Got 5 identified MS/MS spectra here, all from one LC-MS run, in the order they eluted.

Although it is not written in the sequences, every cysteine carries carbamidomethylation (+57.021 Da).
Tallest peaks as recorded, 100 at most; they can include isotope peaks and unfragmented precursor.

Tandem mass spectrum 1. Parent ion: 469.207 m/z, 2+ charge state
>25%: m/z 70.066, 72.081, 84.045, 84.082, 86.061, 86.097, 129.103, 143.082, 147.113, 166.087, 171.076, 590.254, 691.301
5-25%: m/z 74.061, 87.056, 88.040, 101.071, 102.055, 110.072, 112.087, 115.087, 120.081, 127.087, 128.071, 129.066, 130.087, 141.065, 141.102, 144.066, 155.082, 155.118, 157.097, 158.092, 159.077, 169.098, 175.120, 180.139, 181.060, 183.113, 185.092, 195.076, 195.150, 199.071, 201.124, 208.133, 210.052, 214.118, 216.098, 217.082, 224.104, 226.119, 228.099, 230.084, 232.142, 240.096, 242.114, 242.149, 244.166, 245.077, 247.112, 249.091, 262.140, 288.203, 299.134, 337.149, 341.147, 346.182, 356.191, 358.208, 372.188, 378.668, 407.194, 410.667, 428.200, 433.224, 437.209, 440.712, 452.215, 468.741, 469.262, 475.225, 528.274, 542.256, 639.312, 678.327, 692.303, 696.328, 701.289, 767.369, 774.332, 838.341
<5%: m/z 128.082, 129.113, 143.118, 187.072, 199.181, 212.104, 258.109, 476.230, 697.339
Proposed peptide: VM[+15.9949]TDENGR [confident, 99%]
PTMs: oxidation on M2; Elemental formula: C35H60N12O16S; Backbone bonds with an ion: 7 of 7
What each peak is: immonium V at 72.081 | y6 at 691.301 | y5 at 590.254 | immonium E-H2O at 84.045 | y4 at 475.225 | y1 at 175.120 | immonium E at 102.055 | y3 at 346.182 | immonium R-NH3 at 112.087 | immonium T at 74.061 | b2 at 247.112 | immonium N at 87.056 | y1-NH3 at 158.092 | y7-H2O^2 at 410.667 | prec-CH4SO^2 at 437.209 | immonium D at 88.040 | b2-CH4SO at 183.113 | y6+i at 692.303 | y6-H2O^2 at 337.149 | y2 at 232.142 | y7 at 838.341 | immonium R at 129.113 | y4+i at 476.230

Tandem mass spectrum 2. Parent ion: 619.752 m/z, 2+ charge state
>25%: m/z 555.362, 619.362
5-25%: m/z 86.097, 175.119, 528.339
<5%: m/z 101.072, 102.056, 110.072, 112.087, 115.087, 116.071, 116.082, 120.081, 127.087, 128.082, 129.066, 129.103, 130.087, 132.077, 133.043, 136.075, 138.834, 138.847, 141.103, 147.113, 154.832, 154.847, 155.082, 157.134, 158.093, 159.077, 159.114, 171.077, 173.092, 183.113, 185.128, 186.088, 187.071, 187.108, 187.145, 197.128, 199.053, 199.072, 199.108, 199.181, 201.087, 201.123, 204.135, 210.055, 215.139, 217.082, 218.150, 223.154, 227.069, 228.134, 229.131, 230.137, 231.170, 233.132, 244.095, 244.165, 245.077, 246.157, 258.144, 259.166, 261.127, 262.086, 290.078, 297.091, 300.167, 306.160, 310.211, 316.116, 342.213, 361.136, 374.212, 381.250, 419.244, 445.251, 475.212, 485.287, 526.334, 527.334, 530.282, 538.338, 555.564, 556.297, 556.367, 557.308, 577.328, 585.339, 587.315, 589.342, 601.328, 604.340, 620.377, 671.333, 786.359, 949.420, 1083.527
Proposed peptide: CEYDDHIMR [confident, 99%]
PTMs: only the fixed ones; Elemental formula: C50H75N15O18S2; Backbone bonds with an ion: 7 of 8; Protein: NADH dehydrogenase [ubiquinone] 1 beta subcomplex subunit 7 (ndub-7, P90789)
What each peak is: y1 at 175.119 | immonium L/I at 86.097 | immonium Y at 136.075 | a2 at 262.086 | y7 at 949.420 | immonium H at 110.072 | b2 at 290.078 | y1-NH3 at 158.093 | a1 at 133.043 | y5 at 671.333 | y4 at 556.297 | immonium E at 102.056 | y6 at 786.359 | y2 at 306.160 | immonium R-NH3 at 112.087 | y3 at 419.244 | y7^2 at 475.212

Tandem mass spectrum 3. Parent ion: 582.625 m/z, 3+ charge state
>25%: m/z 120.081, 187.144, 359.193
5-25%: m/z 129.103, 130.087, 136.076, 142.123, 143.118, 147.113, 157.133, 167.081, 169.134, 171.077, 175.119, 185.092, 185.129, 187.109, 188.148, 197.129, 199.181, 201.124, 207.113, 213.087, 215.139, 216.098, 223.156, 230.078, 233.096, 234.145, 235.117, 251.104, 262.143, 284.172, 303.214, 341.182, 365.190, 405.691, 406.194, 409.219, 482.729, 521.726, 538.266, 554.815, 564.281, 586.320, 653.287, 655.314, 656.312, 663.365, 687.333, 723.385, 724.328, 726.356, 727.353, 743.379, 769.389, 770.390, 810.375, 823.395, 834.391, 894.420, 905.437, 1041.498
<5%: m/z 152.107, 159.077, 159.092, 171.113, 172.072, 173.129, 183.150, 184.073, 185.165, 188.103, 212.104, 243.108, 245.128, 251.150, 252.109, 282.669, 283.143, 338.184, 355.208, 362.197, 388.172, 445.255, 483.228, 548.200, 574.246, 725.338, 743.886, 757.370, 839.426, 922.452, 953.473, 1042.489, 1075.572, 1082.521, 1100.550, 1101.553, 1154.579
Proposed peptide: TLQSSFDMLHNIPDK [confident, 99%]
PTMs: none; Elemental formula: C76H120N20O25S; Backbone bonds with an ion: 7 of 14; Protein: NOT2/NOT3/NOT5 C-terminal domain-containing protein (tag-153, H2L031)
What each peak is: a2 at 187.144 | immonium F at 120.081 | y3 at 359.193 | b2 at 215.139 | y1 at 147.113 | y1-H2O at 129.103 | y1-NH3 at 130.087 | y6 at 723.385 | b2-H2O at 197.129 | y2 at 262.143 | a2+i at 188.148 | y5 at 586.320 | y3-H2O at 341.182 | y9 at 1082.521 | y6^2 at 362.197 | y13-H2O^2 at 757.370

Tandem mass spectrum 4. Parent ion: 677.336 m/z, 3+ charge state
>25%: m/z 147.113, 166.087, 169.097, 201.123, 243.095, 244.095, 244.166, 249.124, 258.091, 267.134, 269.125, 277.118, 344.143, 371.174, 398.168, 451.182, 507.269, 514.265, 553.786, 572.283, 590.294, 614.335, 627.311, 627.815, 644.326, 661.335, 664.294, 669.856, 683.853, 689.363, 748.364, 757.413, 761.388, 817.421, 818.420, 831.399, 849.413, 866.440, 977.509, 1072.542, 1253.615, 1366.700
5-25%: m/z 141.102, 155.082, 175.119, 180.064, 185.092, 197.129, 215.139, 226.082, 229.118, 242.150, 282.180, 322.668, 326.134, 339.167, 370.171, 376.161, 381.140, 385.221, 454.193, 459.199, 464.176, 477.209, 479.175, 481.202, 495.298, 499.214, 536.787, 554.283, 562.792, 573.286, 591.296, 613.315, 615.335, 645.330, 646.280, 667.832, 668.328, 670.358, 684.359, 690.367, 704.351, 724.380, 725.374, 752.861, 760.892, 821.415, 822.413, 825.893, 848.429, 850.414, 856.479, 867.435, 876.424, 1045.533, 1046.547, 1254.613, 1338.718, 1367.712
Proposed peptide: RVEEFSTKFEIPGNETF [confident, 99%]
PTMs: none; Elemental formula: C92H136N22O30; Backbone bonds with an ion: 12 of 16; Protein: Serine hydroxymethyltransferase (mel-32, P50432)
What each peak is: y1 at 166.087 | internal PGN at 269.125 | internal PGNE at 398.168 | b10^2 at 627.311 | y2 at 267.134 | b7 at 849.413 | y6 at 664.294 | b9-H2O^2 at 553.786 | b5 at 661.335 | b11^2 at 683.853 | b10 at 1253.615 | b8 at 977.509 | b6 at 748.364 | b4 at 514.265 | b11 at 1366.700 | y2-H2O at 249.124 | b10^2+i at 627.815 | b13^2+i at 761.388 | b7-H2O at 831.399 | b9^2 at 562.792 | b11^2+i at 684.359 | internal PGNET at 499.214 | b7+i at 850.414 | b11+i at 1367.712 | b9-H2O^2+i at 554.283 | y6-H2O at 646.280 | b10+i at 1254.613 | a7 at 821.415 | b3 at 385.221 | b13^2 at 760.892 | a7+i at 822.413

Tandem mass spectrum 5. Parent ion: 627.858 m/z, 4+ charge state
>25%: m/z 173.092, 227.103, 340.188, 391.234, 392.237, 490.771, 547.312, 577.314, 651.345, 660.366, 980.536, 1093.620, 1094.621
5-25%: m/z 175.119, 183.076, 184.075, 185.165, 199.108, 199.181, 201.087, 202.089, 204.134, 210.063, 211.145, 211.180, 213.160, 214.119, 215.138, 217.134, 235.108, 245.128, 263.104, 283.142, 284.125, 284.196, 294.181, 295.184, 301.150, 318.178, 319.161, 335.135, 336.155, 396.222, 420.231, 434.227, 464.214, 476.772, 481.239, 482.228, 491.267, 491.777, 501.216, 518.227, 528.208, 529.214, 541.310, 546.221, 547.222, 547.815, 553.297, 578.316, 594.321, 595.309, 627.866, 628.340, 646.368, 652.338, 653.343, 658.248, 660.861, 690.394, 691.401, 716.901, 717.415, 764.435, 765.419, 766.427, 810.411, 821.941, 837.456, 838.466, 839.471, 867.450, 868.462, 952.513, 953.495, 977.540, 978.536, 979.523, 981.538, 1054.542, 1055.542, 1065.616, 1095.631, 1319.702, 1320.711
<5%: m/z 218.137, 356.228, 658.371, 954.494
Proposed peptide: THLRDMIILPELVGGVIGIYNGK [confident, 99%]
PTMs: none; Elemental formula: C114H190N30O31S; Backbone bonds with an ion: 12 of 22; Protein: Small ribosomal subunit protein uS19 (rps-15, Q9XVP0)
What each peak is: b9 at 1093.620 | b8^2 at 490.771 | y6 at 651.345 | b9^2 at 547.312 | b8 at 980.536 | b11^2 at 660.366 | b9+i at 1094.621 | internal LPE at 340.188 | b7^2 at 434.227 | b7 at 867.450 | y4 at 481.239 | y3 at 318.178 | b9^2+i at 547.815 | y7 at 764.435 | b12^2 at 716.901 | a9 at 1065.616 | y10 at 977.540 | y2 at 204.134 | b8+i at 981.538 | internal VGG at 214.119 | b11 at 1319.702 | y10+i at 978.536 | y4-NH3 at 464.214 | y5 at 594.321 | internal YNG at 335.135 | y3-NH3 at 301.150 | internal IGI at 284.196 | b11+i at 1320.711 | internal PELVGG at 553.297 | b9+2i at 1095.631

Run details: Organisms in this study: Caenorhabditis elegans and Homo sapiens. The sample was digested using trypsin. Mass spectrometer: Q Exactive HF. Fragmentation method: HCD.